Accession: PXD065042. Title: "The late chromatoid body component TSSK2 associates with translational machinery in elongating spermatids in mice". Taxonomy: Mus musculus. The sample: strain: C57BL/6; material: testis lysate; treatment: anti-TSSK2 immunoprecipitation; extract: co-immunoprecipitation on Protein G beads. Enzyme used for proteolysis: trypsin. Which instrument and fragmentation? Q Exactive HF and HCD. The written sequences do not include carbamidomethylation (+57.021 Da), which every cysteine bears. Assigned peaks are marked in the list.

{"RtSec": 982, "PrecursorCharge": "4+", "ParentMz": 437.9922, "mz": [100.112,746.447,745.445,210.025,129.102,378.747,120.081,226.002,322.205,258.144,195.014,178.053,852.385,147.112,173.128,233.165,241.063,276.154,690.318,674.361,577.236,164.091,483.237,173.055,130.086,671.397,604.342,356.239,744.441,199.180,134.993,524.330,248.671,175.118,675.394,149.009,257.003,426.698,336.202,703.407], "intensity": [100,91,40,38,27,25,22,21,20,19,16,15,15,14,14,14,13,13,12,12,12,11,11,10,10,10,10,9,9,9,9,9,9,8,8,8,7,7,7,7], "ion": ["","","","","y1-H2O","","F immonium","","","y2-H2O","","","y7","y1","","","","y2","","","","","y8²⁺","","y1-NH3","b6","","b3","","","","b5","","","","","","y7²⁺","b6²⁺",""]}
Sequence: ARKPAFILSSMRDEK, near certain, 99%
Calculated mass: 1747.9403 Da
Intensity explained: 24%
Cleavages seen: 7 of 14
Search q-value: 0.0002
From protein: 85/88 kDa calcium-independent phospholipase A2 (Pla2g6, P97819)
Protein positions: 461-475
Protein's organism: Mus musculus
Neutral mass: 1747.940 Da